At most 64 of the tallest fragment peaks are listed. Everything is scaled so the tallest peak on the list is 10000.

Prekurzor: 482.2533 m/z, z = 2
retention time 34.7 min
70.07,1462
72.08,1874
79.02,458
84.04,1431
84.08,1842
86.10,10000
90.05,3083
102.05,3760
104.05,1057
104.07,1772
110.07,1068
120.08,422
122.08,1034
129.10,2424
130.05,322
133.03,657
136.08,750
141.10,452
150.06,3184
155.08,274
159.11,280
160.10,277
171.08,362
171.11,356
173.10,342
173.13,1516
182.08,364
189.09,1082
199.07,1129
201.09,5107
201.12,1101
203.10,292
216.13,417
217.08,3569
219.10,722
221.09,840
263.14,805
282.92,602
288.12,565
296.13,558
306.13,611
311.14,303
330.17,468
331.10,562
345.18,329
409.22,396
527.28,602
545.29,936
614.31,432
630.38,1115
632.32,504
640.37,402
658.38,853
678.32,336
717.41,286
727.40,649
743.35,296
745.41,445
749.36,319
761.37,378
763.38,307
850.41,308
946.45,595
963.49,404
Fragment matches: y1 +A 90.05, y2 +E 219.10, y3 +S 306.13, y7 763.38, y8 +S 850.41, b2 +LS 201.12, b5 +KSE 545.29, b6 +I 658.38, b7 +S 745.41, y2-H2O 201.09, y3-H2O 288.12, b5-H2O 527.28, b6-H2O 640.37, b7-H2O 727.40, a2 173.13, a6 630.38, a7 717.41, internal SEI 330.17, internal KSE 345.18, imm(E-H2O) 84.04, imm(K-NH3) 84.08, imm(L/I) 86.10, imm(E) 102.05
Ranked matches:
#1 LSKSEISEA (prob. 0.99)
Mods: none
Formula: C40H70N10O17
Explained intensity: 52%
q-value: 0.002
Taxon: Homo sapiens
Residues the ladder does not order: K3-E5

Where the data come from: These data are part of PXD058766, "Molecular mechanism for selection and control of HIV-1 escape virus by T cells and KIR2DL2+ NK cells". Organisms in this study: Homo sapiens and Human immunodeficiency virus 1. Sample details: strain: CD4.221-C*12:02; material: B lymphoblastoid cells; treatment: HIV-1 NL4-3 infection; genotype: virus wild type; time: 3 days post infection; extract: HLA class I peptides (W6/32 immunoprecipitation); fraction: even fraction pool. There was no protease digestion in this experiment. Analysis was carried out on Q Exactive HF.